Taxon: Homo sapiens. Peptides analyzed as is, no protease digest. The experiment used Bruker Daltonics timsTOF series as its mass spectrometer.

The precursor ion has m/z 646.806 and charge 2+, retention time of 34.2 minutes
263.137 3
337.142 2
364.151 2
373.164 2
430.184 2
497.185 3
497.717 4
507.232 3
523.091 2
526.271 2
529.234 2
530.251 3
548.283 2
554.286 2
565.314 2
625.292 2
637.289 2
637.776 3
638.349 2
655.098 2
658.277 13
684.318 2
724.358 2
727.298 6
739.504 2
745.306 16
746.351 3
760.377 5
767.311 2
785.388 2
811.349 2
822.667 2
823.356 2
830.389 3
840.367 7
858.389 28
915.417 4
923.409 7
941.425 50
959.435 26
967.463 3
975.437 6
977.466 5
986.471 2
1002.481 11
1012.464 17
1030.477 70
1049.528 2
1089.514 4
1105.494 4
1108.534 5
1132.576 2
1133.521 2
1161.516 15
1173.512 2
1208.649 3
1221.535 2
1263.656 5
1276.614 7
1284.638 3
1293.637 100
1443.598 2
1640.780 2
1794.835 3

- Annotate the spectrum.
  263.137 y2, 529.234 b4, 658.277 b5, 745.306 b6, 858.389 b7, 959.435 b8, 1030.477 b9, 1161.516 b10, 727.298 b6-18, 364.151 b6-18^2, 941.425 b8-18, 1012.464 b9-18, 507.232 b9-17^2, 830.389 a7, 1002.481 a9, 1133.521 a10

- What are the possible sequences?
  REENESLTAML (0.99)

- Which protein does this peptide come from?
  Colorectal mutant cancer protein (MCC, P23508), residues 239 to 249.

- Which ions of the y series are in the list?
  y2.

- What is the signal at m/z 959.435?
  m/z 959.435 is assigned as b8, that is, the first 8 residues (REENESLT), charge 1+.

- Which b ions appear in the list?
  b4, b5, b6, b7, b8, b9 and b10.